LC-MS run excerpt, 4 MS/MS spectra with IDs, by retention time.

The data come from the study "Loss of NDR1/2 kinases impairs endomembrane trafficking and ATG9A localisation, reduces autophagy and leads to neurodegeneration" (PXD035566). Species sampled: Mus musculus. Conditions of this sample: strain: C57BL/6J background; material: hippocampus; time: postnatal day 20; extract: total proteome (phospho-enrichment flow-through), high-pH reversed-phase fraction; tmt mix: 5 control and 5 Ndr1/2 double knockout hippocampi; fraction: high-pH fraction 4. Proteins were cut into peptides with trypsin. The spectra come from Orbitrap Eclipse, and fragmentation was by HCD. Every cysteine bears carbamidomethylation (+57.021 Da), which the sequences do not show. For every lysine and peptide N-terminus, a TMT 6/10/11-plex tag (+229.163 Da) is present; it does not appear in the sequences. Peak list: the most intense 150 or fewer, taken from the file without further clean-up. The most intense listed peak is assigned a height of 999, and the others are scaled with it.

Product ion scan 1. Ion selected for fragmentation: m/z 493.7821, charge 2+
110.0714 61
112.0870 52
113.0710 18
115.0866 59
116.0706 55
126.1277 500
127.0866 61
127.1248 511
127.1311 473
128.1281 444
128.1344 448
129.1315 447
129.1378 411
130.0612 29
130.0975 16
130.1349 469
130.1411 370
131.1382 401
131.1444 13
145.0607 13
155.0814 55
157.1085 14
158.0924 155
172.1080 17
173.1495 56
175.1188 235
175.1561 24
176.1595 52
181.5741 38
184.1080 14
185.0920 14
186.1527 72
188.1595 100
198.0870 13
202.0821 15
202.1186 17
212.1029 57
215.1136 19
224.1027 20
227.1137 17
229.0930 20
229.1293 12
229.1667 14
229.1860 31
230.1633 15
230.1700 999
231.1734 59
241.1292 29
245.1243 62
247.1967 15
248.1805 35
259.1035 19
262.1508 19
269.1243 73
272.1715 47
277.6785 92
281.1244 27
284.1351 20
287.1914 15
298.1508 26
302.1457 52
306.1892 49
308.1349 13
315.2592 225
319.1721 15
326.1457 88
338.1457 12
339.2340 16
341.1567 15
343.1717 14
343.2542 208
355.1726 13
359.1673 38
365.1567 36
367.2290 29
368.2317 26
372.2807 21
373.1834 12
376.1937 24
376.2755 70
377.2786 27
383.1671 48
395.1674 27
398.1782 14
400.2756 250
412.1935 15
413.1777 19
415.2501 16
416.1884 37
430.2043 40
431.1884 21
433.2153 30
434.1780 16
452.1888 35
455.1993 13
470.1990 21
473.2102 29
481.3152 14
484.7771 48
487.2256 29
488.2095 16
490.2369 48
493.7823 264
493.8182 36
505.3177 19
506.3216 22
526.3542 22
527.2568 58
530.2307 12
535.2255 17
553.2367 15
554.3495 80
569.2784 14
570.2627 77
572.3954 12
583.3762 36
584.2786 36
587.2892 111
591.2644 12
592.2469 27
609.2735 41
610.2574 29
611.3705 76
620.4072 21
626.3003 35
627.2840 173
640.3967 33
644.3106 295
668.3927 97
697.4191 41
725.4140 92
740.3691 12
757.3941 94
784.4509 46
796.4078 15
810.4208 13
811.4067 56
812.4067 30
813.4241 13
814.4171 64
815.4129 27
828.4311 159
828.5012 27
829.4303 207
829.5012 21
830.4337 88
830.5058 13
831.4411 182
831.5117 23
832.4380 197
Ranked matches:
- LGPGGGGSR [0.99]
Fragment annotation: 175.1188 is y1; 262.1508 is y2; 319.1721 is y3; 376.1937 is y4; 433.2153 is y5; 490.2369 is y6; 587.2892 is y7; 644.3106 is y8; 343.2542 is b1; 400.2756 is b2; 554.3495 is b4; 611.3705 is b5; 668.3927 is b6; 725.4140 is b7; 157.1085 is y1-H2O; 158.0924 is y1-NH3; 245.1243 is y2-NH3; 302.1457 is y3-NH3; 359.1673 is y4-NH3; 416.1884 is y5-NH3; 473.2102 is y6-NH3; 569.2784 is y7-H2O; 570.2627 is y7-NH3; 626.3003 is y8-H2O; 627.2840 is y8-NH3; 315.2592 is a1; 372.2807 is a2; 526.3542 is a4; 583.3762 is a5; 640.3967 is a6; 697.4191 is a7; 484.7771 is prec-H2O 2+; 493.7823 is prec 2+; 202.0821 is GGS internal; 212.1029 is GPG internal; 229.0930 is GGGG internal; 259.1035 is GGGS internal; 269.1243 is GPGG internal; 326.1457 is PGGGG internal; 413.1777 is PGGGGS internal; 112.0870 is R-NH3 immonium; 230.1700 is whole tag; 126.1277 is reporter ion; 127.1248 is reporter ion; 127.1311 is reporter ion; 128.1281 is reporter ion; 128.1344 is reporter ion; 129.1315 is reporter ion; 129.1378 is reporter ion; 130.1349 is reporter ion; 130.1411 is reporter ion; 131.1382 is reporter ion; 131.1444 is reporter ion; 231.1734 is whole tag isotope

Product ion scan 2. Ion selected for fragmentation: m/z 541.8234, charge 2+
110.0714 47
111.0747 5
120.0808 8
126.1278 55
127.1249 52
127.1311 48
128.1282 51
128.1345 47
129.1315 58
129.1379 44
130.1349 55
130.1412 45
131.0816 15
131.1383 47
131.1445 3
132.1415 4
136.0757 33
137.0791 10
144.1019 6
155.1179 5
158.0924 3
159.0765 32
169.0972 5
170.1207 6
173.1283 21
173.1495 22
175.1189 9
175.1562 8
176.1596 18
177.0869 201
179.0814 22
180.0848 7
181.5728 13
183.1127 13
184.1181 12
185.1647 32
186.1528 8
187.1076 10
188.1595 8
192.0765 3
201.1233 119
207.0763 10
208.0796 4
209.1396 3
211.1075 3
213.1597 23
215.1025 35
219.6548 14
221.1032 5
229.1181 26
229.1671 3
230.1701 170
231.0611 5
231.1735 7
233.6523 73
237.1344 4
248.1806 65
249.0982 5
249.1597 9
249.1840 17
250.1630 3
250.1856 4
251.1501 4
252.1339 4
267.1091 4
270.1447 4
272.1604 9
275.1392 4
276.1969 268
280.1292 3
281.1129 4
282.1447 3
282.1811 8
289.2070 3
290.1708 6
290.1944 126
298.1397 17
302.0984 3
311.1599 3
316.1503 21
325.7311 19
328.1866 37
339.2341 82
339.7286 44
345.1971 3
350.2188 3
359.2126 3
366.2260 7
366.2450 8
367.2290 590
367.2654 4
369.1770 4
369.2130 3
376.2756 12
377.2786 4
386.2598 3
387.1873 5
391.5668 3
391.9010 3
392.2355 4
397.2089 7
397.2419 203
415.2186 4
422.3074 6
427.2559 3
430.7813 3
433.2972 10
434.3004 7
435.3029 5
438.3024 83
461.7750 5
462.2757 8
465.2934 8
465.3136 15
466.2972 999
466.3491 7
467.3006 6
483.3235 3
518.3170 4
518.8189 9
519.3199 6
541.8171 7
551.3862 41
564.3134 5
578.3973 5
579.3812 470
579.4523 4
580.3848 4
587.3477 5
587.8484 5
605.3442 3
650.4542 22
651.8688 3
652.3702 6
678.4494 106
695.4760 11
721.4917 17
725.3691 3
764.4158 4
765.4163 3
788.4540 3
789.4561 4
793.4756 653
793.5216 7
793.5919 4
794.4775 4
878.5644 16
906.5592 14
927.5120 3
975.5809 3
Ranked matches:
- HVIVDLSA [0.98]
Fragment annotation: 177.0869 is y2; 290.1708 is y3; 367.2290 is b1; 466.2972 is b2; 579.3812 is b3; 678.4494 is b4; 339.7286 is b4 2+; 793.4756 is b5; 397.2419 is b5 2+; 906.5592 is b6; 159.0765 is y2-H2O; 272.1604 is y3-H2O; 387.1873 is y4-H2O; 975.5809 is b7-H2O; 339.2341 is a1; 438.3024 is a2; 551.3862 is a3; 650.4542 is a4; 878.5644 is a6; 173.1283 is LS-CO internal; 183.1127 is LS-H2O internal; 185.1647 is VI-CO internal; 187.1076 is VD-CO internal; 201.1233 is LS internal; 213.1597 is VI internal; 215.1025 is VD internal; 229.1181 is DL internal; 298.1397 is DLS-H2O internal; 316.1503 is DLS internal; 328.1866 is IVD internal; 415.2186 is VDLS internal; 427.2559 is VIVD internal; 110.0714 is H immonium; 230.1701 is whole tag; 126.1278 is reporter ion; 127.1249 is reporter ion; 127.1311 is reporter ion; 128.1282 is reporter ion; 128.1345 is reporter ion; 129.1315 is reporter ion; 129.1379 is reporter ion; 130.1349 is reporter ion; 130.1412 is reporter ion; 131.1383 is reporter ion; 131.1445 is reporter ion; 111.0747 is H immonium isotope; 132.1415 is reporter ion isotope; 231.1735 is whole tag isotope; 467.3006 is b2 isotope; 580.3848 is b3 isotope; 794.4775 is b5 isotope

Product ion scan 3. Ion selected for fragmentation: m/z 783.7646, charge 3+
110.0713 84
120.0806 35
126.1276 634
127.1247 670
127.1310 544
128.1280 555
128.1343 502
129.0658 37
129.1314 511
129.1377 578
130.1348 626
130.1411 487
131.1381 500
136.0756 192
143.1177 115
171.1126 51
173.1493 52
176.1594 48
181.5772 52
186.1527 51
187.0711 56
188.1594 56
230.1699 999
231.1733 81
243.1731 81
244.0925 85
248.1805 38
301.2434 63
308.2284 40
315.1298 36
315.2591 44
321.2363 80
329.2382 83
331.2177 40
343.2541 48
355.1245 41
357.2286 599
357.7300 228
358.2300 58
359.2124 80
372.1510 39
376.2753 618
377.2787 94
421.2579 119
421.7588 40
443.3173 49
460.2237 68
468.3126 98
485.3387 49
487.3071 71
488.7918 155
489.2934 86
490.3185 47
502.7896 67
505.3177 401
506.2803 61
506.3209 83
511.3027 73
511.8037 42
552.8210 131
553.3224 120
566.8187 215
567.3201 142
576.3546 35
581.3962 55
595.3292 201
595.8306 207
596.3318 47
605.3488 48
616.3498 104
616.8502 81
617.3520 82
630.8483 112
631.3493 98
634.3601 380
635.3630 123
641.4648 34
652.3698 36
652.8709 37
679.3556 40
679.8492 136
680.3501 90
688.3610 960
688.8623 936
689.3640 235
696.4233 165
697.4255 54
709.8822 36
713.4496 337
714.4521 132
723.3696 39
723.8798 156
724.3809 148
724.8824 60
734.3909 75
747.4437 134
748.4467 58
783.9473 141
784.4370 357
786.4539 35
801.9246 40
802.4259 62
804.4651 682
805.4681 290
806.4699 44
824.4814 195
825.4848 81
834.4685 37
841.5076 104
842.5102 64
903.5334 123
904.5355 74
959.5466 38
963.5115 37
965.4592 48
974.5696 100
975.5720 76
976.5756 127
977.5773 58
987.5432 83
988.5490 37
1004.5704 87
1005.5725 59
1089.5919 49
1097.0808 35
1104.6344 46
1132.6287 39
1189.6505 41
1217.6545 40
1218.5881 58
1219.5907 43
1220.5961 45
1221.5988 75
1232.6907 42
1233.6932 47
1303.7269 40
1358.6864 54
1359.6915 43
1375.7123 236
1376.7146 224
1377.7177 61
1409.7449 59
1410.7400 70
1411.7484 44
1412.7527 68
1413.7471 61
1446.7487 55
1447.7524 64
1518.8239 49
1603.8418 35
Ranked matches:
- VRIDQYQGADAVGLEEK [0.99]
Fragment annotation: 376.2753 is y1; 505.3177 is y2; 634.3601 is y3; 747.4437 is y4; 804.4651 is y5; 903.5334 is y6; 974.5696 is y7; 1089.5919 is y8; 1217.6545 is y10; 329.2382 is b1; 485.3387 is b2; 243.1731 is b2 2+; 713.4496 is b4; 357.2286 is b4 2+; 841.5076 is b5; 421.2579 is b5 2+; 1004.5704 is b6; 502.7896 is b6 2+; 1132.6287 is b7; 566.8187 is b7 2+; 1189.6505 is b8; 595.3292 is b8 2+; 630.8483 is b9 2+; 1375.7123 is b10; 688.3610 is b10 2+; 1446.7487 is b11; 723.8798 is b11 2+; 801.9246 is b13 2+; 487.3071 is y2-H2O; 616.3498 is y3-H2O; 786.4539 is y5-H2O; 468.3126 is b2-NH3; 581.3962 is b3-NH3; 696.4233 is b4-NH3; 824.4814 is b5-NH3; 987.5432 is b6-NH3; 1358.6864 is b10-NH3; 679.3556 is b10-H2O 2+; 679.8492 is b10-NH3 2+; 301.2434 is a1; 976.5756 is a6; 1104.6344 is a7; 129.0658 is GA internal; 143.1177 is AV-CO internal; 171.1126 is AV internal; 187.0711 is AD internal; 244.0925 is DQ internal; 315.1298 is GADA internal; 372.1510 is QGAD internal; 136.0756 is Y immonium; 230.1699 is whole tag; 126.1276 is reporter ion; 127.1247 is reporter ion; 127.1310 is reporter ion; 128.1280 is reporter ion; 128.1343 is reporter ion; 129.1314 is reporter ion; 129.1377 is reporter ion; 130.1348 is reporter ion; 130.1411 is reporter ion; 131.1381 is reporter ion; 231.1733 is whole tag isotope; 357.7300 is b4 2+ isotope; 358.2300 is b4 2+ 2nd isotope; 377.2787 is y1 isotope; 421.7588 is b5 2+ isotope; 506.3209 is y2 isotope; 567.3201 is b7 2+ isotope; 595.8306 is b8 2+ isotope; 596.3318 is b8 2+ 2nd isotope; 617.3520 is y3-H2O isotope; 631.3493 is b9 2+ isotope; 635.3630 is y3 isotope; 680.3501 is b10-NH3 2+ isotope; 688.8623 is b10 2+ isotope; 689.3640 is b10 2+ 2nd isotope; 697.4255 is b4-NH3 isotope; 714.4521 is b4 isotope; 724.3809 is b11 2+ isotope; 724.8824 is b11 2+ 2nd isotope; 748.4467 is y4 isotope; 802.4259 is b13 2+ isotope; 805.4681 is y5 isotope; 806.4699 is y5 2nd isotope; 825.4848 is b5-NH3 isotope; 842.5102 is b5 isotope; 904.5355 is y6 isotope; 975.5720 is y7 isotope; 977.5773 is a6 isotope; 988.5490 is b6-NH3 isotope; 1005.5725 is b6 isotope; 1359.6915 is b10-NH3 isotope; 1376.7146 is b10 isotope; 1377.7177 is b10 2nd isotope; 1447.7524 is b11 isotope
Another precursor seems to contribute: EFVEACLNK/2 at m/z 784.43, with 490.3185 is y2; 506.2803 is b2; 605.3488 is b3; 734.3909 is b4; 834.4685 is y5; 963.5115 is y6; 965.4592 is b6

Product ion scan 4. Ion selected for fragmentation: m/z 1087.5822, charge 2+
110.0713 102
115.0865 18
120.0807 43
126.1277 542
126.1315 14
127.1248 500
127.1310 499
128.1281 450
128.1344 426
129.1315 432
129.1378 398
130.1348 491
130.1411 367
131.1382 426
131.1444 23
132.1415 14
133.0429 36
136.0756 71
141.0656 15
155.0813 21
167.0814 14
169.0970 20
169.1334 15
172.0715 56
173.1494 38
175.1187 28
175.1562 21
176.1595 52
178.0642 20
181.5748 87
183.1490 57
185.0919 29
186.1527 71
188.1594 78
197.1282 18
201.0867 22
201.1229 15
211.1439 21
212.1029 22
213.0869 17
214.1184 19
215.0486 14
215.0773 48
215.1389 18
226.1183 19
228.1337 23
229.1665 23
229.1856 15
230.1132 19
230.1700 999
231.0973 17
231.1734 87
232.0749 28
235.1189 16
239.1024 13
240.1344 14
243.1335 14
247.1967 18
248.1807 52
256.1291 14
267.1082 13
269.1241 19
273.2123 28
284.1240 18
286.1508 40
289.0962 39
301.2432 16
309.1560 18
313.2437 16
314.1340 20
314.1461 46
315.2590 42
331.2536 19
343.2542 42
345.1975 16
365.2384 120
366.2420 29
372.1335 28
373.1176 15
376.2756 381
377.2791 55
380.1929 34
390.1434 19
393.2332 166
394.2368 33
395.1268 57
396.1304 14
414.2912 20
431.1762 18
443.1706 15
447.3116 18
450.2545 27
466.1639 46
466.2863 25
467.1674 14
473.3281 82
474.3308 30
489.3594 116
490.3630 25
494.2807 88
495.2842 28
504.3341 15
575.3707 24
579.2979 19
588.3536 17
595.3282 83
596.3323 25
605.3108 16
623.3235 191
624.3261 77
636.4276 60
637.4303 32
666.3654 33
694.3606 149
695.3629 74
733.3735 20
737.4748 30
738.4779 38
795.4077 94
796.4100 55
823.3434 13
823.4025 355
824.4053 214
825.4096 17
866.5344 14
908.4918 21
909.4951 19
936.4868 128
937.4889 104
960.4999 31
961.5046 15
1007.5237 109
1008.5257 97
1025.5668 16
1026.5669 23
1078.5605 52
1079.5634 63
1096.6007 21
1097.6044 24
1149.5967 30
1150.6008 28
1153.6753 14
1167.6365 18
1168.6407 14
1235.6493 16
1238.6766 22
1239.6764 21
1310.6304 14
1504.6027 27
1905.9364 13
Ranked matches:
- YTEAEIAAACQTFLK [0.99]
Fragment annotation: 376.2756 is y1; 489.3594 is y2; 636.4276 is y3; 737.4748 is y4; 1025.5668 is y6; 1096.6007 is y7; 1167.6365 is y8; 1238.6766 is y9; 393.2332 is b1; 494.2807 is b2; 623.3235 is b3; 694.3606 is b4; 823.4025 is b5; 936.4868 is b6; 1007.5237 is b7; 1078.5605 is b8; 1149.5967 is b9; 605.3108 is b3-H2O; 365.2384 is a1; 466.2863 is a2; 595.3282 is a3; 666.3654 is a4; 795.4077 is a5; 908.4918 is a6; 201.0867 is EA internal; 212.1029 is QT-H2O internal; 213.0869 is TE-H2O internal; 214.1184 is AAA internal; 215.1389 is EI-CO internal; 230.1132 is QT internal; 231.0973 is TE internal; 232.0749 is AC internal; 243.1335 is EI internal; 289.0962 is CQ internal; 372.1335 is CQT-H2O internal; 390.1434 is CQT internal; 431.1762 is TEAE internal; 120.0807 is F immonium; 133.0429 is C(cam) immonium; 136.0756 is Y immonium; 230.1700 is whole tag; 126.1277 is reporter ion; 126.1315 is reporter ion; 127.1248 is reporter ion; 127.1310 is reporter ion; 128.1281 is reporter ion; 128.1344 is reporter ion; 129.1315 is reporter ion; 129.1378 is reporter ion; 130.1348 is reporter ion; 130.1411 is reporter ion; 131.1382 is reporter ion; 131.1444 is reporter ion; 132.1415 is reporter ion isotope; 231.1734 is whole tag isotope; 366.2420 is a1 isotope; 377.2791 is y1 isotope; 394.2368 is b1 isotope; 490.3630 is y2 isotope; 495.2842 is b2 isotope; 596.3323 is a3 isotope; 624.3261 is b3 isotope; 637.4303 is y3 isotope; 695.3629 is b4 isotope; 796.4100 is a5 isotope; 824.4053 is b5 isotope; 825.4096 is b5 2nd isotope; 909.4951 is a6 isotope; 937.4889 is b6 isotope; 1008.5257 is b7 isotope; 1079.5634 is b8 isotope; 1097.6044 is y7 isotope; 1150.6008 is b9 isotope; 1168.6407 is y8 isotope; 1239.6764 is y9 isotope